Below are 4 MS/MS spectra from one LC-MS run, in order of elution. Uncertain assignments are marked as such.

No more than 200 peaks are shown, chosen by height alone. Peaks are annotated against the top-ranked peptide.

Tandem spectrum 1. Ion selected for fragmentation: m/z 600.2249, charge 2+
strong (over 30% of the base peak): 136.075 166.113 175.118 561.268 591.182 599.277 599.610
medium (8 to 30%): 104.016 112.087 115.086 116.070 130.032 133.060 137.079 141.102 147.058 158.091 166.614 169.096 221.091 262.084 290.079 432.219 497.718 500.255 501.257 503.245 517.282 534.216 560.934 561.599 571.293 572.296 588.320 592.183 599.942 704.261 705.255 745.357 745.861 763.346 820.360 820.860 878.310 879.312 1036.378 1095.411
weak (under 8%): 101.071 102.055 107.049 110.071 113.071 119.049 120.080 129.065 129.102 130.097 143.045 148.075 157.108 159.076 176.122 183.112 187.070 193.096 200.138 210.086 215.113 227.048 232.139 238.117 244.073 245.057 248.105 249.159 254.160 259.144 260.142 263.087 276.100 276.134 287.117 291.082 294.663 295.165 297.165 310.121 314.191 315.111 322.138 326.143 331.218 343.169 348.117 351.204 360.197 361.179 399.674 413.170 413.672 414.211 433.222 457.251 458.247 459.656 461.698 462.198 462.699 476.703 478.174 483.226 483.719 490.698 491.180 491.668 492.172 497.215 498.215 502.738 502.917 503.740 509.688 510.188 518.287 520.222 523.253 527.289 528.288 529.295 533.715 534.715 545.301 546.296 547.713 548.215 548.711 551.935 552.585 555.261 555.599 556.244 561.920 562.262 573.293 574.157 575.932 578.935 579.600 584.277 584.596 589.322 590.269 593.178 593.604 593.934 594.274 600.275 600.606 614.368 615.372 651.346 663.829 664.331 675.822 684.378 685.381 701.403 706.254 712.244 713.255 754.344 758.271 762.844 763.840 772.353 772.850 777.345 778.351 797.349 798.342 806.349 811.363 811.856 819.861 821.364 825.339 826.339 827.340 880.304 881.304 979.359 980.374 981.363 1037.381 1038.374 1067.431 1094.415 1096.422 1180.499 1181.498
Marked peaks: none
Likeliest peptide: none found

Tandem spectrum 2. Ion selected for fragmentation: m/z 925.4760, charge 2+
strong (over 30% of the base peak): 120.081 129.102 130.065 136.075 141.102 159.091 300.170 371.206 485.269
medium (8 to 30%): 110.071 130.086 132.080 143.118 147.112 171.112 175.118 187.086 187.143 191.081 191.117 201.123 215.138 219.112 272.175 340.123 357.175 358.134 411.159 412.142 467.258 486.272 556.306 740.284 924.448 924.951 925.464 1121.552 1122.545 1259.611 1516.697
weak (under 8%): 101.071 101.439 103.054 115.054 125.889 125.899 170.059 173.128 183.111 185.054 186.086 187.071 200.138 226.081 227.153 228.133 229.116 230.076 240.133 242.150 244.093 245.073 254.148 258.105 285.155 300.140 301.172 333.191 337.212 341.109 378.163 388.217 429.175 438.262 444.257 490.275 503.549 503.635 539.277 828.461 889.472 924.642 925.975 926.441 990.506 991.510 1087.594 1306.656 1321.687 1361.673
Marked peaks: none
Likeliest peptide: no reliable match

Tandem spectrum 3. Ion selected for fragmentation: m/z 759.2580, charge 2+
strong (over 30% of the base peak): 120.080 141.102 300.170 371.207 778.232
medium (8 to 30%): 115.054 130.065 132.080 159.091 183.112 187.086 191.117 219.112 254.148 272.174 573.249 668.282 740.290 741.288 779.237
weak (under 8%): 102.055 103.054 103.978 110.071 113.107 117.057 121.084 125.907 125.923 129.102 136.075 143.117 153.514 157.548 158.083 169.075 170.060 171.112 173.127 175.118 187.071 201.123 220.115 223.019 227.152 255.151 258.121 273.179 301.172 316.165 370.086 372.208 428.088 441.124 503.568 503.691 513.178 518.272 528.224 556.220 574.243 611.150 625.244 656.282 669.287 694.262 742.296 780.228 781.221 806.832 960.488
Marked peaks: none
Likeliest peptide: no confident match

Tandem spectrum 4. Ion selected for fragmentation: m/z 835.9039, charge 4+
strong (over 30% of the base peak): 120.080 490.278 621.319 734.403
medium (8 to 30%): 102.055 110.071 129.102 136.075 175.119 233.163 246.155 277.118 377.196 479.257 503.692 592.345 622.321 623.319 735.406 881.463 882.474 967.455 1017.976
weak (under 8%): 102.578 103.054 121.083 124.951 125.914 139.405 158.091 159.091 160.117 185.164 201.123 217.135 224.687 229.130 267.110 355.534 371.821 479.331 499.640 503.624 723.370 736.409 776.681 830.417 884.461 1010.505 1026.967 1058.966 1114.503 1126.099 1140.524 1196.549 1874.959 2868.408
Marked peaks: none
Likeliest peptide: unassigned
Several fragments fit a peptide of similar m/z: VIEHIMEDLDTNADKQLSFEEFIMLMAR/4 at m/z 835.41, with 175.119 [y1], 246.155 [y2], 377.196 [y3], 479.257 [b4], 490.278 [y4], 592.345 [b5], 621.319 [y5], 734.403 [y6], 967.455 [b8]

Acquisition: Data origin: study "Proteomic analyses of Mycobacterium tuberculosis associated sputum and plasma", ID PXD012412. Organisms in this study: Mycobacterium tuberculosis and Homo sapiens. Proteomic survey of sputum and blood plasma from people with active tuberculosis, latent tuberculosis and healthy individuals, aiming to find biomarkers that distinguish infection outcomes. Proteins digested by filter-aided sample preparation (FASP) with trypsin; shotgun LC-MS/MS on an Ultimate 3000 nano-LC coupled to a Q Exactive mass spectrometer, data-dependent acquisition. Conditions of this sample: extract: FASP tryptic digest. Protein cleavage by trypsin. MS2 spectra: HCD, acquired on Q Exactive.